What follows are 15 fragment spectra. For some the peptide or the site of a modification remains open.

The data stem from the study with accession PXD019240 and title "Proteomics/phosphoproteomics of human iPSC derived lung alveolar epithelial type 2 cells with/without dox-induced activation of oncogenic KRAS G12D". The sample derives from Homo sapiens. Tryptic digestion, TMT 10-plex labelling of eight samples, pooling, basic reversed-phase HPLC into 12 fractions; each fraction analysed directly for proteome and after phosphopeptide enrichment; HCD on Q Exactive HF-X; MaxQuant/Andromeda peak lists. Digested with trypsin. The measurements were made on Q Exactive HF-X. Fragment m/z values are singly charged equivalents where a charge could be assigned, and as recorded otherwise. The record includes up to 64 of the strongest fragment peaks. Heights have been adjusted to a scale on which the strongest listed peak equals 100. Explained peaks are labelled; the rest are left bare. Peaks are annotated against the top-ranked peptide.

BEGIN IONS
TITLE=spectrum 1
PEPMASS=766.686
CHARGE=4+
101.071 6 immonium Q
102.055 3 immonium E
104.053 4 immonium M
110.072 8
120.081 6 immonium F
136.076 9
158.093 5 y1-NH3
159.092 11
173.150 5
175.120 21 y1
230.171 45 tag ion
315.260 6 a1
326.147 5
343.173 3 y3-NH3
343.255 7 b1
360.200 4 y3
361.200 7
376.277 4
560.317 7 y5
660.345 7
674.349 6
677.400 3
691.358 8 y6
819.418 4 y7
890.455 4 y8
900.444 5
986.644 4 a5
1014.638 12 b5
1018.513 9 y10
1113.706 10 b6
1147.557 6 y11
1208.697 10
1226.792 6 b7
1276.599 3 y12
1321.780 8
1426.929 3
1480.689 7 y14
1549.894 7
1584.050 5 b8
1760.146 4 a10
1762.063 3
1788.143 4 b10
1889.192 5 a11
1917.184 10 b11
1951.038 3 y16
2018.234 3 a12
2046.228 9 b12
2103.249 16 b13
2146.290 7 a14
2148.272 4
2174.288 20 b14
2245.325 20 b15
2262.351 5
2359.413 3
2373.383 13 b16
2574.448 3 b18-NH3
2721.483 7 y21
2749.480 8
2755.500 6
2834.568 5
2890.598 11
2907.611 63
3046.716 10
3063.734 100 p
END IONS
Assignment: (+229.16)-IGK(+229.16)QEVIK(+229.16)GFEEGAAQMSLGQR [very strong]

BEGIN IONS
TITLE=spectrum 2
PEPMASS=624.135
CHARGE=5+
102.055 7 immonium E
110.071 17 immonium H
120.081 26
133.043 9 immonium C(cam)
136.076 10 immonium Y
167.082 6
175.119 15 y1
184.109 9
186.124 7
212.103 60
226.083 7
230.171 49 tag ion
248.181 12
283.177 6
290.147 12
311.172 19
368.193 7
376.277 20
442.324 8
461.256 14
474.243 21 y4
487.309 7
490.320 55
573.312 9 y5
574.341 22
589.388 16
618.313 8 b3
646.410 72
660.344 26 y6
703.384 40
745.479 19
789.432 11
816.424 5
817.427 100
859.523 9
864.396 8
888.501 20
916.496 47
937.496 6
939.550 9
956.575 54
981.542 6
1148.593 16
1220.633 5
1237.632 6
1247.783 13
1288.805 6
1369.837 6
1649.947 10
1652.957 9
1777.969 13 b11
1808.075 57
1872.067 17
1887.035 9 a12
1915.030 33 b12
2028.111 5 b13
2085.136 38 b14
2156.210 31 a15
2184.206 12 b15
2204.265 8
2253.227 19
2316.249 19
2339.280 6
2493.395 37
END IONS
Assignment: (+229.16)-LC(+57.02)DSYEIRPGK(+229.16)HLGVC(+57.02)ISVANNR [strong]

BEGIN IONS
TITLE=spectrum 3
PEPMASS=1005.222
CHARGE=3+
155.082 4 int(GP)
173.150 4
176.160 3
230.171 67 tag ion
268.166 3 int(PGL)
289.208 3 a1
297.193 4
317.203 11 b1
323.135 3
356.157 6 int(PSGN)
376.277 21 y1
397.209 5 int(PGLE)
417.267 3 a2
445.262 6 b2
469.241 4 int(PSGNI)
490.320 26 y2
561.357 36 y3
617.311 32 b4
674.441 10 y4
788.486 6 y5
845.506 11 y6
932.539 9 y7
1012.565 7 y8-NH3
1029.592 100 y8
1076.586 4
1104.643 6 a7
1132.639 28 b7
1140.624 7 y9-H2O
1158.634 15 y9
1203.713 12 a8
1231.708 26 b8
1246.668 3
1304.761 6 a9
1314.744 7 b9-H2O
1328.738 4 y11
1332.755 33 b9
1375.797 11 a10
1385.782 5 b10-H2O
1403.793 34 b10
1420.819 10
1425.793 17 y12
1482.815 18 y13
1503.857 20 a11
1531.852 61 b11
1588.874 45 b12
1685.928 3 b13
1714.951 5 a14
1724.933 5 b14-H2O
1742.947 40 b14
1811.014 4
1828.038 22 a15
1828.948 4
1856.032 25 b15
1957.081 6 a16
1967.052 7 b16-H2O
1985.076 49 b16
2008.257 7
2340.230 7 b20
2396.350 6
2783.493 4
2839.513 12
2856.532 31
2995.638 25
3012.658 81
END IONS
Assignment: (+229.16)-SQGDASK(+229.16)VTAQGPGLEPSGNIANK(+229.16) [very strong]

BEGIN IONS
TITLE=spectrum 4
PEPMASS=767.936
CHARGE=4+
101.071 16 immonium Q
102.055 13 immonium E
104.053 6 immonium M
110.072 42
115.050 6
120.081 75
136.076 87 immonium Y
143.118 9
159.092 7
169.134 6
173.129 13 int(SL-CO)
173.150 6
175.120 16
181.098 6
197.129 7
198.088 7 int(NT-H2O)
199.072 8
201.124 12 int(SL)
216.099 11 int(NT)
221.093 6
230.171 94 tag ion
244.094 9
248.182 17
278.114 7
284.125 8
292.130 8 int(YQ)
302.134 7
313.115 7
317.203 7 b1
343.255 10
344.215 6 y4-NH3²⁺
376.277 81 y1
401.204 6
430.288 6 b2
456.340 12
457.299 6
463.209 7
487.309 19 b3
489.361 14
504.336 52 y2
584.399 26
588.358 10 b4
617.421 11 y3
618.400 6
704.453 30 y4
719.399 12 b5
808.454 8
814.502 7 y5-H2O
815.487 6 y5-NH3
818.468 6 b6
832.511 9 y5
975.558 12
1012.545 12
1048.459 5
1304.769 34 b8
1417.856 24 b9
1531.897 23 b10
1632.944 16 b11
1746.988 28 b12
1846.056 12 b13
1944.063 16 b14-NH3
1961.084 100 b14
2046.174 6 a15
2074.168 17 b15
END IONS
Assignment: (+229.16)-SIGTMVEK(+229.16)LNTNVDLYQSLQK(+229.16) [very strong]

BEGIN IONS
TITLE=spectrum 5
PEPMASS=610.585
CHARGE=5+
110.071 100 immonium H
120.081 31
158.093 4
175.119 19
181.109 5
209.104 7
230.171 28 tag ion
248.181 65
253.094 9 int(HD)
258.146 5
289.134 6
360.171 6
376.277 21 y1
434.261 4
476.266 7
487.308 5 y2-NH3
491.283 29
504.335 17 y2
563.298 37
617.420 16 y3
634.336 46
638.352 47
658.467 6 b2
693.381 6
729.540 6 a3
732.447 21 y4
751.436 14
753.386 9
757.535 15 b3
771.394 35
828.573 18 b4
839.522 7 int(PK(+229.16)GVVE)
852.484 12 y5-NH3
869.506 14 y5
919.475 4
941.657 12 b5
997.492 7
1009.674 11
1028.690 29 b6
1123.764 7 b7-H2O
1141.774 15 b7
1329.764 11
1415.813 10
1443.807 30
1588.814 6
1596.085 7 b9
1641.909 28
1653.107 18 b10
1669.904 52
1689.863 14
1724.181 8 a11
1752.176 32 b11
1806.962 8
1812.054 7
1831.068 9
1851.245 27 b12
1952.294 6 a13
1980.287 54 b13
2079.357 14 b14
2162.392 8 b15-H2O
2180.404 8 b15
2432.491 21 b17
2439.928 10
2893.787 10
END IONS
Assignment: (+229.16)-K(+229.16)AVAISLPK(+229.16)GVVEVTHDLQK(+229.16) [very strong]

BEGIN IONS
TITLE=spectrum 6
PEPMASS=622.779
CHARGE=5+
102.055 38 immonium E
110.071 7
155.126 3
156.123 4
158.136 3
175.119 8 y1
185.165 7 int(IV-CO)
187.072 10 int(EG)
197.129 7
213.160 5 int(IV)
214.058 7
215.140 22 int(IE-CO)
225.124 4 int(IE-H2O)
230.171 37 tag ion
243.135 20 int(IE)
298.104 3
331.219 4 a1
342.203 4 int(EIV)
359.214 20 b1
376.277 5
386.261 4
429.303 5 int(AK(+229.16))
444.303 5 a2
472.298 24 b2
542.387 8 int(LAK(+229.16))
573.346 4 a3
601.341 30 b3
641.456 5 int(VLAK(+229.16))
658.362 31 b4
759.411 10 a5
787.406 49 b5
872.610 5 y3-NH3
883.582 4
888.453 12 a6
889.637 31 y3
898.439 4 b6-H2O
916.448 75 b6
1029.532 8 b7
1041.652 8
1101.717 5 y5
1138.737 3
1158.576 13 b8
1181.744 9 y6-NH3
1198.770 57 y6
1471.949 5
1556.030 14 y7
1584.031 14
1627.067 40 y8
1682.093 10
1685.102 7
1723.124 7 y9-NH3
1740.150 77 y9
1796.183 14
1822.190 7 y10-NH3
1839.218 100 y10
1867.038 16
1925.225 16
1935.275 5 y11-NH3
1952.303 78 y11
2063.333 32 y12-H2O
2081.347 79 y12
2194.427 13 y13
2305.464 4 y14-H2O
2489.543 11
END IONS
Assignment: (+229.16)-EIEGEEIEIVLAK(+229.16)PPDK(+229.16)K(+229.16)R [very strong]

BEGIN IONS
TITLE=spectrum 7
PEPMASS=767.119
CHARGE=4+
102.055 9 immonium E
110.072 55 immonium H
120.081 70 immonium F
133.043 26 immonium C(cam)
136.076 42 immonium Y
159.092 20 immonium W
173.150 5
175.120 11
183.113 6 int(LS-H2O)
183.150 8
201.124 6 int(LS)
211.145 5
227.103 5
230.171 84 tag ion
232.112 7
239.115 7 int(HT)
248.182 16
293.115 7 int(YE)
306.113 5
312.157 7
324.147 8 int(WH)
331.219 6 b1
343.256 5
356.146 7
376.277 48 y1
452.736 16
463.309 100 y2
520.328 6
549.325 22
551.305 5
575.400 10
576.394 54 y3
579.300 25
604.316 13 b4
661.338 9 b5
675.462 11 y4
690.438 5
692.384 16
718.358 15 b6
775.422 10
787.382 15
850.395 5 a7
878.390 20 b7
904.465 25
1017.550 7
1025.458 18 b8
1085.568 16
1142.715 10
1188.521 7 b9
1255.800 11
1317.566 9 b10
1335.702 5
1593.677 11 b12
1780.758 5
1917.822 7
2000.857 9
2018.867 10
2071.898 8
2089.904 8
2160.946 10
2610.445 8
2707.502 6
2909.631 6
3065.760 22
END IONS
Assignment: (+229.16)-TSGEGGC(+57.02)FYEFEWHTAAAC(+57.02)VLSK(+229.16) [very strong]

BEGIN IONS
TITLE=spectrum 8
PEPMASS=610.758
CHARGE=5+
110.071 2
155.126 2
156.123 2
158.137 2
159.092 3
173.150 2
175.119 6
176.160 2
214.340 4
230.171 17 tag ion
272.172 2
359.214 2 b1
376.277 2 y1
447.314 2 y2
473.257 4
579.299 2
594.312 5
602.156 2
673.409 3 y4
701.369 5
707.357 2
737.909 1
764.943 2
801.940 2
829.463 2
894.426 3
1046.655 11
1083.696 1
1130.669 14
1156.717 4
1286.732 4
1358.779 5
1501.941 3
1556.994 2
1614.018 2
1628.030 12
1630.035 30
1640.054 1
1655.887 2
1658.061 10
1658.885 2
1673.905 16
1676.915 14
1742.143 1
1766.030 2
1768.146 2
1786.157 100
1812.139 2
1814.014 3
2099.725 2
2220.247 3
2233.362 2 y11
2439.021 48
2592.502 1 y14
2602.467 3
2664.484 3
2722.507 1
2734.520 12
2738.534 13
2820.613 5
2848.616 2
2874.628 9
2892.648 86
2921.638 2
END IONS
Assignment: (+229.16)-EVTEEEK(+229.16)TK(+229.16)EEK(+229.16)PEAK(+229.16) [strong]

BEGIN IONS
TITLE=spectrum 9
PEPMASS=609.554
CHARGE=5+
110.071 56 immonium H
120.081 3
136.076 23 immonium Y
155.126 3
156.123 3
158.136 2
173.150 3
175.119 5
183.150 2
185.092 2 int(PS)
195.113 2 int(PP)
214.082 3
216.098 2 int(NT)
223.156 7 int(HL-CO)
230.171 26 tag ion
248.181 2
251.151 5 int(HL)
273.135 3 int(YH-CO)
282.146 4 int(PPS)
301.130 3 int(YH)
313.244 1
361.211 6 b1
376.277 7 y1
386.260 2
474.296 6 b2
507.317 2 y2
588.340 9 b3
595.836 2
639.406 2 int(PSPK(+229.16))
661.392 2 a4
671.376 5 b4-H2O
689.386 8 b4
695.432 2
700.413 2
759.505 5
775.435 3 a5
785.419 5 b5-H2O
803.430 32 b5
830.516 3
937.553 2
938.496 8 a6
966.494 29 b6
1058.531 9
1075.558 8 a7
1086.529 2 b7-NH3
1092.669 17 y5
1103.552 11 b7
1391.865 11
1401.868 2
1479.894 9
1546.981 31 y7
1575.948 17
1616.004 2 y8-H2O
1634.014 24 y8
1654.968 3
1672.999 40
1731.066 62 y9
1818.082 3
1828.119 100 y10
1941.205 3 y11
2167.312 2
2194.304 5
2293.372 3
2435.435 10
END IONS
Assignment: (+229.16)-MLNTNYHLPPSPK(+229.16)PMK(+229.16)MK(+229.16) [very strong]

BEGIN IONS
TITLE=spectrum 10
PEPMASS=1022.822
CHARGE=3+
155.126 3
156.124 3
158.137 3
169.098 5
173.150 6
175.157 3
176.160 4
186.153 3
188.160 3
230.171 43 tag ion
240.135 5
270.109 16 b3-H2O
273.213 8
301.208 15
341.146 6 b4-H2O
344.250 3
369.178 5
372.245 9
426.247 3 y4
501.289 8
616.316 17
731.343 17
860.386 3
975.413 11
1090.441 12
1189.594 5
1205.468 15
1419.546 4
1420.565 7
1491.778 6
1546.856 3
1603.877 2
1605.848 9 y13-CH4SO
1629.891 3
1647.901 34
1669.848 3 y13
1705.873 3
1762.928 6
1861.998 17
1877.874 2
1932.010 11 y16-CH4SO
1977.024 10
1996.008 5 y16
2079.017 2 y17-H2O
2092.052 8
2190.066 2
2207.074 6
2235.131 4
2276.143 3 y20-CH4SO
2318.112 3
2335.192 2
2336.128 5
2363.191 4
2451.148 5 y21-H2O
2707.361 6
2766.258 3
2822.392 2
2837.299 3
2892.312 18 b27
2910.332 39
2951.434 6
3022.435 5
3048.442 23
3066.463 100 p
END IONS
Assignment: (+42.01)-SASAPAAEGEGTPTQPASEK(+229.16)EPEM(+15.99)PGPR [weak]

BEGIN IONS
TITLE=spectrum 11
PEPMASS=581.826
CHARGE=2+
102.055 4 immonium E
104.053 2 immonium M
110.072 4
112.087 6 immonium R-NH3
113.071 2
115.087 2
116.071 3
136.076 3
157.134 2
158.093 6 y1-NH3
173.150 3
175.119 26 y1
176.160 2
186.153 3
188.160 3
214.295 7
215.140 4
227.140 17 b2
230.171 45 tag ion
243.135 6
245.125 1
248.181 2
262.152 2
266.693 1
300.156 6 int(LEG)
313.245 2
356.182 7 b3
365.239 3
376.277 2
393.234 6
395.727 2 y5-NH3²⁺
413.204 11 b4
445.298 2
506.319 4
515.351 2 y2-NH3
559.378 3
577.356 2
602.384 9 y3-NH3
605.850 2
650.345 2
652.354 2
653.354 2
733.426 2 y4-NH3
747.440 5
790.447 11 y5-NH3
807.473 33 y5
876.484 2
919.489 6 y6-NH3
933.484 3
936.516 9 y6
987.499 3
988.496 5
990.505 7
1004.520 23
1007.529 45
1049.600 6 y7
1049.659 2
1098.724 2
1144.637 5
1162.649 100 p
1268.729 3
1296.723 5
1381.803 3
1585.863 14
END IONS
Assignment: (+42.01)-ALEGMSK(+229.16)R [very strong]

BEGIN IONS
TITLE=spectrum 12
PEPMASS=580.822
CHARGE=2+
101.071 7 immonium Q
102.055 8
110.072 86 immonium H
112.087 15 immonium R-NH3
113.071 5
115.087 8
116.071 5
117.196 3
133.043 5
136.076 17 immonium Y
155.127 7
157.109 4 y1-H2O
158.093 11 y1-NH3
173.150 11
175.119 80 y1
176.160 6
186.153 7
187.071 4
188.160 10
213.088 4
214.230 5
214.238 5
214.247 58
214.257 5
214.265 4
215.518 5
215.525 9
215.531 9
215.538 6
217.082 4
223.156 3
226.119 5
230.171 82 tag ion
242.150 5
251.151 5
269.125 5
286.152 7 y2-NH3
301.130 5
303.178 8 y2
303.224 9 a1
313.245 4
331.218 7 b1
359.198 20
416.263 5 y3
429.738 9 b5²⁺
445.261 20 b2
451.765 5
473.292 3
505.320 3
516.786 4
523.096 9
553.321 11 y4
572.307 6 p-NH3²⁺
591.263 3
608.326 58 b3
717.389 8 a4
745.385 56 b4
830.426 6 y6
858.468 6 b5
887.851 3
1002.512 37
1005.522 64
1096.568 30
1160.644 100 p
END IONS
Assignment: (+229.16)-TNYHLQR [very strong]

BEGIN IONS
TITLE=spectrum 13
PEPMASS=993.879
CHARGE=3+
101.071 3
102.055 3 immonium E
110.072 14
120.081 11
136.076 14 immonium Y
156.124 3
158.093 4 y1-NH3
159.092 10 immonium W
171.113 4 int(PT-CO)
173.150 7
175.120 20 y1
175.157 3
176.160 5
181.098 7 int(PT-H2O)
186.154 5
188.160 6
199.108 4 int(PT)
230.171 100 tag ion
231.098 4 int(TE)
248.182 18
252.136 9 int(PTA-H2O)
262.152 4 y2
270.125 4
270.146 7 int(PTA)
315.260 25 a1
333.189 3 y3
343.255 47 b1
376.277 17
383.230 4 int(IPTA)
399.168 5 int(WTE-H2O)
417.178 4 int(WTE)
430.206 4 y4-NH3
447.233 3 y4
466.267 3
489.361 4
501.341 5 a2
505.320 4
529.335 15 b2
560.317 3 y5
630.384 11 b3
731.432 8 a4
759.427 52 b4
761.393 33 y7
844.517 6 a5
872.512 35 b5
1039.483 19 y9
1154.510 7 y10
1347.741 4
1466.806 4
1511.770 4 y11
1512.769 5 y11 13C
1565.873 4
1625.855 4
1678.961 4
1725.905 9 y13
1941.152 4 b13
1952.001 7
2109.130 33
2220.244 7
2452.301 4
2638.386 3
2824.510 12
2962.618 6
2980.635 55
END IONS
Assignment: (+229.16)-LWTEIPTAITIK(+229.16)DYDSNLNASR [very strong]

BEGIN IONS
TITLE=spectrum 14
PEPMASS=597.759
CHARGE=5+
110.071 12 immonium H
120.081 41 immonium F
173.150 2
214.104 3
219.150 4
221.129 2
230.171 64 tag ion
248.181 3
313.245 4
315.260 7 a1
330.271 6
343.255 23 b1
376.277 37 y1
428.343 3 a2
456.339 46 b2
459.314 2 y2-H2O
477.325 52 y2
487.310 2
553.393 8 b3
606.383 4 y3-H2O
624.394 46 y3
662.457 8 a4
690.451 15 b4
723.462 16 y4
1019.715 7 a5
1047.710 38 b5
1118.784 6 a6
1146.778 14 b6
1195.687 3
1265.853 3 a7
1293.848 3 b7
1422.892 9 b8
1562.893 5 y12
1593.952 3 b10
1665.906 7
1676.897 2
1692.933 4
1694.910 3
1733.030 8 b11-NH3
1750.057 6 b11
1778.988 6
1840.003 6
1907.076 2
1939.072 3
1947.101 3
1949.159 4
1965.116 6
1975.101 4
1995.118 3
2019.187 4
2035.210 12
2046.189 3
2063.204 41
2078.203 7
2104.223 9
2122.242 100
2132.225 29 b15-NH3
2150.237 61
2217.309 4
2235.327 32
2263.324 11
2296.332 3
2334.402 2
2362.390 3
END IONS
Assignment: (+229.16)-LLPHK(+229.16)VFEGNRPTNSIVFTK(+229.16) [very strong]

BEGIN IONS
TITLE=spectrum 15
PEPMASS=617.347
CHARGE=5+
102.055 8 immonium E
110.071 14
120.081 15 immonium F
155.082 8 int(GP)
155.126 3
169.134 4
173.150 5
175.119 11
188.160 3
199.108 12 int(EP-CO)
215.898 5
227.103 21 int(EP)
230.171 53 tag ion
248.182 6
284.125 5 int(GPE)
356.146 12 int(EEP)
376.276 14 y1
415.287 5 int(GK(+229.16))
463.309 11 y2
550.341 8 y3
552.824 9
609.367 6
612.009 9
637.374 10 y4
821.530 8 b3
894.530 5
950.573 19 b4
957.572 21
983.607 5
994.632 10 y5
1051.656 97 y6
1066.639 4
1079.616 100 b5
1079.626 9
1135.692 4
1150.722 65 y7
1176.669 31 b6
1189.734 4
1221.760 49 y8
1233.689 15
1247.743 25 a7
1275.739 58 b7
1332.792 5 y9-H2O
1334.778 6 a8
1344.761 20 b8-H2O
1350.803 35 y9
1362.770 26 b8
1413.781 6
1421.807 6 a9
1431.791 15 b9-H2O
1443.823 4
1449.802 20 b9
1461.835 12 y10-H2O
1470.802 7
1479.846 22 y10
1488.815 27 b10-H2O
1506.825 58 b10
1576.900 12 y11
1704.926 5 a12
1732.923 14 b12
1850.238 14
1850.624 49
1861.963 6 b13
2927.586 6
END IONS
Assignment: (+229.16)-FSK(+229.16)EEPVSSGPEEAVGK(+229.16)SSSK(+229.16) [very strong]